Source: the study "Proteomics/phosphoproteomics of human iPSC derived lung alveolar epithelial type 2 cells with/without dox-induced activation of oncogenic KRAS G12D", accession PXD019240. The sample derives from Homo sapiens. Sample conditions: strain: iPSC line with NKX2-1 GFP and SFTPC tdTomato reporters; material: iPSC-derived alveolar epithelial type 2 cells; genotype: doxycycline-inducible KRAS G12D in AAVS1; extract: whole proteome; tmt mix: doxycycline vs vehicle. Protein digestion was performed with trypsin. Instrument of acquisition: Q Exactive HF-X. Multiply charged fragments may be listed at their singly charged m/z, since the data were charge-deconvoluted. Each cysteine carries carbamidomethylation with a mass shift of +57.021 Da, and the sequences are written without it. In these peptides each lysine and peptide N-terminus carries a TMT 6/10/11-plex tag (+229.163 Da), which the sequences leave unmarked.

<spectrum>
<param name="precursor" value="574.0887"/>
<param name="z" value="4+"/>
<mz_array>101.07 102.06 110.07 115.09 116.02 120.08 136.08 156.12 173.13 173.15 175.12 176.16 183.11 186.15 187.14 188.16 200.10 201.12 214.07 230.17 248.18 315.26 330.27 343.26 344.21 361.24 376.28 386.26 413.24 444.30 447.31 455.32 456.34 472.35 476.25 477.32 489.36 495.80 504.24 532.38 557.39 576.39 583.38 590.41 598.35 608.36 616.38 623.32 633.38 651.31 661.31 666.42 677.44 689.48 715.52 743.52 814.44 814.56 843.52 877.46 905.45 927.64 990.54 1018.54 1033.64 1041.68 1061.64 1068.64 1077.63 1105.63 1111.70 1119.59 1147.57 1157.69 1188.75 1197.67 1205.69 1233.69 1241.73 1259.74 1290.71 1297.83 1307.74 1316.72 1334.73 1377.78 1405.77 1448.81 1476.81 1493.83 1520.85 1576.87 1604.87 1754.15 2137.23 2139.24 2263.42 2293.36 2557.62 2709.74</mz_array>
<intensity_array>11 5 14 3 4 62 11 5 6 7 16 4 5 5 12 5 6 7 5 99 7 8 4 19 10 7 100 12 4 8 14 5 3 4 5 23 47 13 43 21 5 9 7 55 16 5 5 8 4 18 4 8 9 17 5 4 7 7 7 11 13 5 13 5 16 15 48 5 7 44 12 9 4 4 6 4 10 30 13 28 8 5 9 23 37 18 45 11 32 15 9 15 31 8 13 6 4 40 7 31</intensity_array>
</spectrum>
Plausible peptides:
1) NCFPKQTAAQVTLK	confident
Theoretical neutral mass: 2292.3233 Da
Matched intensity: 52%
Cleavages seen: 12 of 13
Neutral mass: 2292.326 Da
Order taken from the database: P4-K5
Peak annotations:
- 376.28: y1
- 489.36: y2
- 590.41: y3
- 689.48: y4
- 344.21: b1
- 504.24: b2
- 651.31: b3
- 1105.63: b5
- 1233.69: b6
- 1334.73: b7
- 1405.77: b8
- 1476.81: b9
- 1604.87: b10
- 1316.72: b7-H2O
- 476.25: a2
- 623.32: a3
- 1077.63: a5
- 1205.69: a6
- 1377.78: a8
- 1448.81: a9
- 1576.87: a10
- 583.38: PKQ internal
- 101.07: Imm-Q
- 120.08: Imm-F
- 230.17: tag ion